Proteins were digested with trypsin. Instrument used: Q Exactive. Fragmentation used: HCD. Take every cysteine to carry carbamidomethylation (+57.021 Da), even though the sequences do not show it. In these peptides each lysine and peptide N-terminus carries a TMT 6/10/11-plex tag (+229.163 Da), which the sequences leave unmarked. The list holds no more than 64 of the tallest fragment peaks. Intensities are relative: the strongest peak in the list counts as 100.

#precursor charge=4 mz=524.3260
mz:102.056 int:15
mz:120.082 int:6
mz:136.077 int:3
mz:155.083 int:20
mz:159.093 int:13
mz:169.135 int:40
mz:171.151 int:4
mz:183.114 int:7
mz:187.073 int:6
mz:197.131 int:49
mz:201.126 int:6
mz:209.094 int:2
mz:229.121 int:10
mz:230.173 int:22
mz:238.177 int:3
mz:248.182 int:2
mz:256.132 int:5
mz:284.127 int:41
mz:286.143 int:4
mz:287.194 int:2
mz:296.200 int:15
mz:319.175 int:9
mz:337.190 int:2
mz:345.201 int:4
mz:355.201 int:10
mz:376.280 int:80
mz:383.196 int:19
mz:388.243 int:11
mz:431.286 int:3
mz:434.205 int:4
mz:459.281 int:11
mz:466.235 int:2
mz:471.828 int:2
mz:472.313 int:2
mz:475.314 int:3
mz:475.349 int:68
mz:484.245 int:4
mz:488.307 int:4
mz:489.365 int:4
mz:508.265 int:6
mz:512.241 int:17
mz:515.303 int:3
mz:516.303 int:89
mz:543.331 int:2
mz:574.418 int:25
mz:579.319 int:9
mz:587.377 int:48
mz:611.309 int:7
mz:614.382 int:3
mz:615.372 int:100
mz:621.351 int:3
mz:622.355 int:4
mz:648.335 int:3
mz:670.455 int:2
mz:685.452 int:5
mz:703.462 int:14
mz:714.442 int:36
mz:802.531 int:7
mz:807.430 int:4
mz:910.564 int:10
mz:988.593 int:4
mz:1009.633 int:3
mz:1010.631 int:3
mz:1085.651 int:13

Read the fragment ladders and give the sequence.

A neutral mass of 2093.275 Da follows from the precursor at m/z 524.3260 with charge 4+.

y ladder, read from the C-terminal end, beginning with water plus a proton (19.018):
y1 376.280: +357.262 = K(+229.16)
y2 475.349: +99.069 = V
y3 574.418: +99.069 = V
y4 703.462: +129.044 = E
y5 802.531: +99.069 = V
y? 988.593: +186.062 = a gap that fits W, or A + D, or E + G (order open)
y? 1085.651: +97.058 = P
The gap from the last y ion to the whole peptide (MH+) is 1008.63, which corresponds to a gap of unknown composition

The b series goes from the N-terminus, and its starting value is a proton (1.007):
b1 287.194: +286.187 = G with the terminal +229.16
b2 388.243: +101.049 = T
b3 459.281: +71.038 = A
b4 516.303: +57.022 = G
b5 615.372: +99.069 = V
b6 714.442: +99.070 = V
b8 910.564: +196.122 = a gap that fits P + V (order open)
b9 1009.633: +99.069 = V

From these steps alone: GTAGVV(196.122 Da)VP(186.062 Da)VEVVK.

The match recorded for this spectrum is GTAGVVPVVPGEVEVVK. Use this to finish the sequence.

196.122 = PV (calculated 196.121)
186.062 = GE (calculated 186.064)
The whole peptide comes to 2093.250 Da, against 2093.275 measured.

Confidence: high, 99%
Peak labels: 615.372 is b5 | 516.303 is b4 | 376.280 is y1 | 475.349 is y2 | 197.131 is internal VP | 587.377 is a5 | 284.127 is internal PGE | 169.135 is internal VP-CO | 714.442 is b6 | 574.418 is y3 | 230.173 is intact tag | 155.083 is internal PG | 383.196 is internal VPGE | 512.241 is internal PGEVE | 296.200 is internal VVP | 102.056 is imm. E | 703.462 is y4 | 1085.651 is y8 | 388.243 is b2 | 459.281 is b3 | 910.564 is b8 | 229.121 is internal EV | 579.319 is internal PVVPGE | 802.531 is y5 | 611.309 is internal PGEVEV | 201.126 is internal EV-CO | 187.073 is internal GE | 685.452 is y4-H2O | 488.307 is a4 | 988.593 is y7 | 286.143 is internal GEV | 431.286 is a3 | 1010.631 is b9 iso1 | 1009.633 is b9 | 238.177 is y2++ | 543.331 is y8++ | 287.194 is b1